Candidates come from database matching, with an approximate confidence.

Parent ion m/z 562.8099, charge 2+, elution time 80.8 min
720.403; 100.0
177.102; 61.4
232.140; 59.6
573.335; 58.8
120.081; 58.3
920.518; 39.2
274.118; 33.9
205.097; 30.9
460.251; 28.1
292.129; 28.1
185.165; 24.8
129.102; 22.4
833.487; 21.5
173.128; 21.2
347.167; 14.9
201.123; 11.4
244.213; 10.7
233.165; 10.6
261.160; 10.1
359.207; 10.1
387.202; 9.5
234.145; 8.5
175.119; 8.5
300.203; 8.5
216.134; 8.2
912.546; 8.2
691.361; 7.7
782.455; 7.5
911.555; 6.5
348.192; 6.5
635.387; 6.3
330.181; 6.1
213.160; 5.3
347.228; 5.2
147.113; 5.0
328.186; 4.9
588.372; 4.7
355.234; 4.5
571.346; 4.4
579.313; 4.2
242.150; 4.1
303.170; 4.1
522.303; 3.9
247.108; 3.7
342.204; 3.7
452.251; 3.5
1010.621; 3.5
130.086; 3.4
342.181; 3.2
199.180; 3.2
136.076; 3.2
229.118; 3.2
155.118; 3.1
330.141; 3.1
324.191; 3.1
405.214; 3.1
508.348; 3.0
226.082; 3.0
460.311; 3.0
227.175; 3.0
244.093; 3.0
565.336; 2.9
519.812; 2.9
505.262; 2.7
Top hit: GFSLFLIDGR - 99%
Modifications: none
Monoisotopic mass: 1123.6026 Da
Cleavages seen: 8 of 9
Measured neutral mass: 1123.605 Da
Ions assigned:
720.403; 100.0 = y6
177.102; 61.4 = a2
232.140; 59.6 = y2
573.335; 58.8 = y5
120.081; 58.3 = immonium F
920.518; 39.2 = y8
274.118; 33.9 = b3-H2O
205.097; 30.9 = b2
460.251; 28.1 = y4
292.129; 28.1 = b3
185.165; 24.8 = unknown
129.102; 22.4 = unknown
833.487; 21.5 = y7
173.128; 21.2 = internal-SL-CO
347.167; 14.9 = y3
201.123; 11.4 = internal-SL
244.213; 10.7 = unknown
233.165; 10.6 = internal-LF-CO
261.160; 10.1 = internal-LF
359.207; 10.1 = unknown
387.202; 9.5 = b4-H2O
234.145; 8.5 = unknown
175.119; 8.5 = y1
300.203; 8.5 = unknown
216.134; 8.2 = unknown
912.546; 8.2 = unknown
691.361; 7.7 = unknown
782.455; 7.5 = unknown
911.555; 6.5 = unknown
348.192; 6.5 = internal-FSL
635.387; 6.3 = unknown
330.181; 6.1 = internal-FSL-H2O
213.160; 5.3 = unknown
347.228; 5.2 = unknown
147.113; 5.0 = unknown
328.186; 4.9 = unknown
588.372; 4.7 = unknown
355.234; 4.5 = unknown
571.346; 4.4 = unknown
579.313; 4.2 = unknown
242.150; 4.1 = unknown
303.170; 4.1 = unknown
522.303; 3.9 = unknown
247.108; 3.7 = unknown
342.204; 3.7 = internal-LID
452.251; 3.5 = y8-NH3²⁺
1010.621; 3.5 = unknown
130.086; 3.4 = unknown
342.181; 3.2 = unknown
199.180; 3.2 = internal-LI-CO
136.076; 3.2 = unknown
229.118; 3.2 = internal-ID
155.118; 3.1 = unknown
330.141; 3.1 = y3-NH3
324.191; 3.1 = unknown
405.214; 3.1 = b4
508.348; 3.0 = unknown
226.082; 3.0 = unknown
460.311; 3.0 = unknown
227.175; 3.0 = internal-LI
244.093; 3.0 = unknown
565.336; 2.9 = unknown
519.812; 2.9 = unknown
505.262; 2.7 = unknown

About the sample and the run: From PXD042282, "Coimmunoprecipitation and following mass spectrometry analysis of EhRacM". The sample comes from Entamoeba histolytica HM-1:IMSS. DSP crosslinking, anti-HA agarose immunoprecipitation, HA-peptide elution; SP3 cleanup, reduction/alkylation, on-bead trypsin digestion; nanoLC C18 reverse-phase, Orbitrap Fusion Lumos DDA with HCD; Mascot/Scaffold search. Experimental condition: strain: HM-1:IMSS; material: trophozoites; genotype: empty vector (pEhEx-HA mock); treatment: DSP crosslinking; medium: BIS medium; extract: anti-HA co-immunoprecipitation eluate. The protein sample was treated with trypsin for digestion. Note that the instrument was Orbitrap Fusion Lumos.